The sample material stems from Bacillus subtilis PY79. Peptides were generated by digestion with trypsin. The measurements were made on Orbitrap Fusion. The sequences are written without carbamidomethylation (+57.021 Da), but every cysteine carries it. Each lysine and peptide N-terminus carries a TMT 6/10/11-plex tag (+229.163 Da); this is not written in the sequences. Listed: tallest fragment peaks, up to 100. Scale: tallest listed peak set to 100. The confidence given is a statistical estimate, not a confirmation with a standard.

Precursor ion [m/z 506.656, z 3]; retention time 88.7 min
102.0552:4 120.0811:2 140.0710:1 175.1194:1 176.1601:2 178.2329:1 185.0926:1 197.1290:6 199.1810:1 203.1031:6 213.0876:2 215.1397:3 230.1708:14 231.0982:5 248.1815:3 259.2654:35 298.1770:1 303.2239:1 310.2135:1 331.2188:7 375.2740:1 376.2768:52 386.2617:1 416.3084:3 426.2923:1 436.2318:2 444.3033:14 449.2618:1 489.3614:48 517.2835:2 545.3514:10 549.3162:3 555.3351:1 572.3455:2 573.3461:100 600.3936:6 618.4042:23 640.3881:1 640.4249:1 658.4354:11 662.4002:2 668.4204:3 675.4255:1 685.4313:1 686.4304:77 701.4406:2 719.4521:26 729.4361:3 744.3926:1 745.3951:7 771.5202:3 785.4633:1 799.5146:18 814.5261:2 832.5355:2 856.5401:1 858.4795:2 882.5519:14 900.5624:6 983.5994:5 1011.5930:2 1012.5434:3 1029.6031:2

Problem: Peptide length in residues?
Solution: It has 9 residues.

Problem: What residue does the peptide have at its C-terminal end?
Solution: It is lysine (K).

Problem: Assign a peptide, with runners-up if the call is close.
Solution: TLELLTELK
Match probability: 99%

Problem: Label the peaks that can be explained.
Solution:
| m/z | ion |
|---|---|
| 102.0552 | Imm-E |
| 197.1290 | int LT-H2O |
| 203.1031 | int TE-CO |
| 213.0876 | int TE-H2O |
| 215.1397 | int LT |
| 230.1708 | intact tag |
| 231.0982 | int TE |
| 303.2239 | a1 |
| 331.2188 | b1 |
| 376.2768 | y1 |
| 416.3084 | a2 |
| 426.2923 | b2-H2O |
| 444.3033 | b2 |
| 489.3614 | y2 |
| 545.3514 | a3 |
| 555.3351 | b3-H2O |
| 573.3461 | b3 |
| 600.3936 | y3-H2O |
| 618.4042 | y3 |
| 658.4354 | a4 |
| 668.4204 | b4-H2O |
| 686.4304 | b4 |
| 701.4406 | y4-H2O |
| 719.4521 | y4 |
| 771.5202 | a5 |
| 799.5146 | b5 |
| 814.5261 | y5-H2O |
| 832.5355 | y5 |
| 882.5519 | b6-H2O |
| 900.5624 | b6 |
| 1011.5930 | b7-H2O |
| 1029.6031 | b7 |
Likely interfering peptide: TADLDILLFNR (3+), giving y1 175.1194, y3 436.2318, b3 517.2835, y4 549.3162, y5 662.4002, b5 745.3951, b6 858.4795